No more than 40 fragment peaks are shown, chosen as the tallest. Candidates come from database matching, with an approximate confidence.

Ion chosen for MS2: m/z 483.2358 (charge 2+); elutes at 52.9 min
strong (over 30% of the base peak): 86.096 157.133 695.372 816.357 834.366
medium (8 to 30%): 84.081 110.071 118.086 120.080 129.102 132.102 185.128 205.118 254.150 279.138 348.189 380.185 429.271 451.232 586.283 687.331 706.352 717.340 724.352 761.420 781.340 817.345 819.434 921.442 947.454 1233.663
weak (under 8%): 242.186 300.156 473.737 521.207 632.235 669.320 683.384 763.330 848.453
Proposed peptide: ALDTNATM[+15.9949]I
Estimated confidence: 99%
Mods: oxidation on M8; Elemental formula: C39H68N10O16S; Monoisotopic mass: 964.4535 Da; Error: +3.6 ppm; Explained intensity: 59%; Backbone bonds with an ion: 5 of 8; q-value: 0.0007; Order not shown by the fragments: A1-L2, T4-A6
Ions assigned: 86.10 is imm L/I; 132.10 is y1; 157.13 is a2; 185.13 is b2; 279.14 is y2; 300.16 is b3; 380.19 is y3; 451.23 is precursor-CH4SO^2+; 586.28 is b6; 669.32 is b7-H2O; 687.33 is b7; 717.34 is y7-CH4SO; 763.33 is y7-H2O; 781.34 is y7; 816.36 is b8-H2O; 817.35 is b8-NH3; 834.37 is b8

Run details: The sample is from Homo sapiens. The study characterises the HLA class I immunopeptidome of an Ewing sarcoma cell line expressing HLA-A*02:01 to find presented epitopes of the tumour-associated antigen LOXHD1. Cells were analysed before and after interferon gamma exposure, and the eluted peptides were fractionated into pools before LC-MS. Sample conditions: run type: fraction series; strain: SK-N-MC expressing HLA-A*02:01; material: cells; health: Ewing sarcoma; treatment: untreated; extract: HLA class I peptides (bb7.2 immunoprecipitation); fraction: 8. Digestion: none; peptides measured without protease treatment. Source instrument: Orbitrap Fusion.